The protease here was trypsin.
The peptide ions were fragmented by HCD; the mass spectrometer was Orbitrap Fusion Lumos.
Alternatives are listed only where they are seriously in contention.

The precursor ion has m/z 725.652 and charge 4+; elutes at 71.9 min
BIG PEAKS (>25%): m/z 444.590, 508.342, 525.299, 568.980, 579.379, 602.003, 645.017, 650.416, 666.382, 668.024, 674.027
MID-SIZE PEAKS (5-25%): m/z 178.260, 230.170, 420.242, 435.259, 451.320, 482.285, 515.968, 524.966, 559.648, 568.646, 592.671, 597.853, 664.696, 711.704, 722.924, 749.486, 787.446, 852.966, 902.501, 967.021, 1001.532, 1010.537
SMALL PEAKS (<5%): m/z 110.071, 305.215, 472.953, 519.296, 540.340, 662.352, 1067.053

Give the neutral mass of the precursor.
The expression (m/z − 1.00728) × 4 evaluates to 2898.579 Da.

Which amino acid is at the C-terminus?
K = lysine.

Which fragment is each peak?
110.071,Imm-H
305.215,cleaved tag
420.242,b1
444.590,b6(3+)
451.320,y1
482.285,b7(3+)
508.342,y2
525.299,b8(3+)
540.340,b4(2+)
568.980,b9(3+)
579.379,y3
597.853,b5(2+)
602.003,b10(3+)
645.017,b11(3+)
650.416,y4
666.382,b6(2+)
674.027,b12(3+)
722.924,b7(2+)
749.486,y5
787.446,b8(2+)
852.966,b9(2+)
902.501,b10(2+)
967.021,b11(2+)
1001.532,b12-H2O(2+)
1010.537,b12(2+)
1067.053,b13-H2O(2+)

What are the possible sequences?
(tmtpro)-DLNK(tmtpro)DHIEMVESMVAAGK(tmtpro) (confident, 99%)

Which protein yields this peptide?
Adenosine 5'-monophosphoramidase HINT3 (Hint3, Q9CPS6), residues 81 to 98.

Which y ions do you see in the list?
y1, y2, y3, y4 and y5.

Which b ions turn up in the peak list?
b1, b4, b5, b6, b7, b8, b9, b10, b11 and b12.

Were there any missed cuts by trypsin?
It contains 1, located after K4.